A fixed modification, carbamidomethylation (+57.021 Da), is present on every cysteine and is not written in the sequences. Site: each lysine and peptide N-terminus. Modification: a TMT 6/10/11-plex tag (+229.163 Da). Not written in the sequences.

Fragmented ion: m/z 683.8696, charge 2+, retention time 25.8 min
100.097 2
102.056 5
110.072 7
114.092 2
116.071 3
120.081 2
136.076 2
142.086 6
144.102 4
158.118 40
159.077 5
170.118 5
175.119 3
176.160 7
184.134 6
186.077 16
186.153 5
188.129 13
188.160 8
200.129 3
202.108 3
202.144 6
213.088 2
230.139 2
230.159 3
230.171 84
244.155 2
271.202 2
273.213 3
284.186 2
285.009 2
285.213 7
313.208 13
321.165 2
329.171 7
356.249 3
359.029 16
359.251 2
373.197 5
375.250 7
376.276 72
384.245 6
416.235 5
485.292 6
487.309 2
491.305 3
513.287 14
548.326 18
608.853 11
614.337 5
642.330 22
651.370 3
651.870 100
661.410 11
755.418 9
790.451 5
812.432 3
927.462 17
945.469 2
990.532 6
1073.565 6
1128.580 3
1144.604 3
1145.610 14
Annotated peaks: precursor-CH4SO²⁺ = 651.870 | tag ion = 230.171 | y1 = 376.276 | b4-CH4SO = 642.330 | y3 = 548.326 | b7-CH4SO = 927.462 | b3-CH4SO = 513.287 | y4 = 661.410 | b5-CH4SO = 755.418 | b2-CH4SO = 384.245 | y7 = 990.532 | Imm-E = 102.056 | y5 = 790.451 | y2 = 491.305 | b6-CH4SO = 812.432 | y1-NH3 = 359.251
Likeliest peptide: M[+15.9949]AEEIGDK - 99%
Formula: C52[13C]8H101N11[15N]2O20S
Theoretical neutral mass: 1365.7216 Da
Mass error: +2.3 ppm
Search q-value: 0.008
Protein: Transcriptional regulator ATRX (Atrx, Q61687)
Position in protein: 2012-2019
Species: Mus musculus

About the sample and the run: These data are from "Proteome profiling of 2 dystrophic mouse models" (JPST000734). The sample is from Mus musculus. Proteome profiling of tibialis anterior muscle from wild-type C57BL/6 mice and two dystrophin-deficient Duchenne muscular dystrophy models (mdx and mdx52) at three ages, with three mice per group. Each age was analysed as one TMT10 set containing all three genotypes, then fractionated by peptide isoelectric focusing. Sample conditions: strain: C57BL/6 background; material: tibialis anterior muscle; health: mixed: healthy and Duchenne muscular dystrophy models; time: 80 weeks of age; multiplexed genotypes: wild type, mdx, mdx52 (3 mice each); fraction: IEF fraction 29. Proteins were digested with trypsin. Spectra were recorded on Q Exactive using HCD fragmentation.